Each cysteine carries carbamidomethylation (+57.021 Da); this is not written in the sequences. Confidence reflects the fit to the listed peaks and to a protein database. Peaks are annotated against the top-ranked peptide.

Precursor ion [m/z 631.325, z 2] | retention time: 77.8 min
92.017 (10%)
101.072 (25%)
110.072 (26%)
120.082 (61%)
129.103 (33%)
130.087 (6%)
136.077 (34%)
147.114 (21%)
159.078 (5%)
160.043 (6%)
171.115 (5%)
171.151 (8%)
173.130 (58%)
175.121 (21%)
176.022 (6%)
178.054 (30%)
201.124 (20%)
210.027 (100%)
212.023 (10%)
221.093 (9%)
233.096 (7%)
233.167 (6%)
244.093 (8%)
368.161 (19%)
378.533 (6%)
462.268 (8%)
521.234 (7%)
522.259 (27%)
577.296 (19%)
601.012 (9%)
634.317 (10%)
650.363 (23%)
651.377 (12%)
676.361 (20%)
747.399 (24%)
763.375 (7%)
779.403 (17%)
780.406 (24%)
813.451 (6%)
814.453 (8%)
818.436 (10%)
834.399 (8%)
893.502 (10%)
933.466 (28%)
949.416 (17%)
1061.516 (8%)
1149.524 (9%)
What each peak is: 175.121 is y1 | 462.268 is y4 | 577.296 is y5 | 676.361 is y6 | 747.399 is y7 | 818.436 is y8 | 933.466 is y9 | 1061.516 is y10 | 201.124 is b2 | 522.259 is y10-H2O²⁺ | 173.130 is a2 | 101.072 is Q immonium
Leading candidate: SLQDAAVDLSSR
ID confidence: near certain, 99%
Could also be: none found
Stretches of unproven order: S1-L2, L9-S11

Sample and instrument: Peptides were produced with trypsin as the protease. Data acquired on Q Exactive.